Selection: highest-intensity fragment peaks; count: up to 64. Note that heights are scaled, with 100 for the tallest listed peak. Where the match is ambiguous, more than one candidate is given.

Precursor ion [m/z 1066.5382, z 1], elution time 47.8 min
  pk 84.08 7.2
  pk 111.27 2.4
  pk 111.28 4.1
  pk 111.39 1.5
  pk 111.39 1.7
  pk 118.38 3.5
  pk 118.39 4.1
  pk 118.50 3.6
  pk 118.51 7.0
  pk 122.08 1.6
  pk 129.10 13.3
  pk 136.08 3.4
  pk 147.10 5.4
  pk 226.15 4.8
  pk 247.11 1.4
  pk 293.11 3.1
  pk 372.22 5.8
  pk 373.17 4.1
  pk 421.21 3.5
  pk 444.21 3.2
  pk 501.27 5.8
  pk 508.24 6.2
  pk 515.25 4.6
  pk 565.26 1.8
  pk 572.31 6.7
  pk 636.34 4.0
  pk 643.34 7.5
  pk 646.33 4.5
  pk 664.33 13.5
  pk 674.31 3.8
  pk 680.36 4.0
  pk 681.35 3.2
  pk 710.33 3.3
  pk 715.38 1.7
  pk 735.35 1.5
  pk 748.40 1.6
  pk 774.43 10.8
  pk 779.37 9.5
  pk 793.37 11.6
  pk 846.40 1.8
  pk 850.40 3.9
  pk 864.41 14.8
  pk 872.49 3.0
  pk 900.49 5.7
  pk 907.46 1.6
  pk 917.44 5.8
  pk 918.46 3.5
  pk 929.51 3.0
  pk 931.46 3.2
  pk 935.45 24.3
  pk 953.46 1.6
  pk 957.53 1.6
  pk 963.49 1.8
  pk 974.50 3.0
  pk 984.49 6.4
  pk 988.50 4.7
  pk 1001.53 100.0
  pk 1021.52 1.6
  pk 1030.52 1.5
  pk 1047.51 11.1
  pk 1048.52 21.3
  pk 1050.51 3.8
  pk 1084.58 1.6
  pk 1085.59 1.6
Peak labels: 646.33 (y7), 774.43 (y8 +K), 293.11 (b2 +YE), 421.21 (b3 +K), 508.24 (b4 +S), 565.26 (b5 +G), 664.33 (b6 +V), 793.37 (b7 +E), 864.41 (b8 +A), 935.45 (b9 +A), 846.40 (b8-H2O), 917.44 (b9-H2O), 636.34 (a6), 907.46 (a9), 1048.52 (prec-H2O), 372.22 (int KSGV), 373.17 (int SGVE), 84.08 (K-NH3 immonium), 136.08 (Y immonium)
Peptide call: YEKSGVEAAL
Chance of being right: 99%
Alternative assignments: none in contention
PTMs: none
Chemical formula: C47H75N11O17
Error: -3.1 ppm
Explained intensity: 35%
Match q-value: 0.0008
Organism: Homo sapiens
Measured neutral mass: 1065.531 Da
Stretches of unproven order: Y1-E2

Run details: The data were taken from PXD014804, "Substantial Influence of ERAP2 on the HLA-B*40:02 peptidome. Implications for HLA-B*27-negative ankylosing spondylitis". Sample from Homo sapiens. Conditions of this sample: strain: HMy2.C1R transfected with HLA-B*40:02; material: B lymphoblastoid cells; extract: HLA class I-bound peptides (W6/32 immunoaffinity, acid elution). A protease was not used on the sample before the peptides were measured. Setup: Q Exactive, HCD.